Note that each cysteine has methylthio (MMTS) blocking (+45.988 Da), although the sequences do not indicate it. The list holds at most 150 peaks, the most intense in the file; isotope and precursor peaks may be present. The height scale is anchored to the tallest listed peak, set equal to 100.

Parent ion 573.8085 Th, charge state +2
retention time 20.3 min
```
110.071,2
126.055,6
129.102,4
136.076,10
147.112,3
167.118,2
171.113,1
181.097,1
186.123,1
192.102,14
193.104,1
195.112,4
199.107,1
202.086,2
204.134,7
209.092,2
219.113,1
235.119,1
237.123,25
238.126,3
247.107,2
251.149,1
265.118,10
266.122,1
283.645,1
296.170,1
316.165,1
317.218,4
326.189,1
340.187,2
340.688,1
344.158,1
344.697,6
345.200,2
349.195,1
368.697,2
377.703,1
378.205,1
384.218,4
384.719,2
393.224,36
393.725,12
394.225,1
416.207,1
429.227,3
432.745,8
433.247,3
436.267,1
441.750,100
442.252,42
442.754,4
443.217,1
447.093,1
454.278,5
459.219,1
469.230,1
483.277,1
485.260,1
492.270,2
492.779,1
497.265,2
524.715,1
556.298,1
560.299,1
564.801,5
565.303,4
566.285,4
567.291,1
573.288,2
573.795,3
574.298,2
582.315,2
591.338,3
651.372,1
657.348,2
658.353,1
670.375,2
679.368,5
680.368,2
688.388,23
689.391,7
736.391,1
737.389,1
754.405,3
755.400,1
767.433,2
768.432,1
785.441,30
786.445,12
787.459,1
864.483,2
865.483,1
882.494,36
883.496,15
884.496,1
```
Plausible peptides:
1. YTPPPHHLGK (prob. 0.99)
Formula: C54H79N15O13
Intensity explained: 84%
Precursor neutral mass: 1145.602 Da
Labelled peaks: immonium H at 110.071, y1-18 at 129.102, immonium Y at 136.076, y1 at 147.112, internal PP-28 at 167.118, internal LG at 171.113, internal TP-18 at 181.097, y2-18 at 186.123, internal PP at 195.112, internal TP at 199.107, y2 at 204.134, internal PH at 235.119, a2 at 237.123, a2 isotope at 238.126, b2-18 at 247.107, internal HL at 251.149, b2 at 265.118, b2 isotope at 266.122, y5^2 at 296.170, y3 at 317.218, b3-18 at 344.158, y6^2 at 344.697, y6^2 isotope at 345.200, y7^2 at 393.224, y7^2 isotope at 393.725, y7^2 2nd isotope at 394.225, internal PPPH at 429.227, y4-18 at 436.267, y8^2 at 441.750, y8^2 isotope at 442.252, y8^2 2nd isotope at 442.754, y4 at 454.278, b4 at 459.219, internal PPHH at 469.230, internal PHHL at 485.260, y9^2 at 492.270, parent-18^2 at 564.801, parent-18^2 isotope at 565.303, internal PPPHH at 566.285, internal PPPHH isotope at 567.291, internal PPHHL at 582.315, y5 at 591.338, internal PPPHHL at 679.368, internal PPPHHL isotope at 680.368, y6 at 688.388, y6 isotope at 689.391, y7 at 785.441, y7 isotope at 786.445, y8 at 882.494, y8 isotope at 883.496, y8 2nd isotope at 884.496

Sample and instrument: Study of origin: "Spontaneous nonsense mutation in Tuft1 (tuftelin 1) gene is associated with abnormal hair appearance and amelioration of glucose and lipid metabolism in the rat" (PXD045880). The sample was obtained from Rattus norvegicus. The sample: strain: BXH6 recombinant inbred; material: liver; genotype: Tuft1 nonsense mutant. Digest: trypsin. The measurements used Orbitrap Exploris 480 as the mass spectrometer and HCD for fragmentation.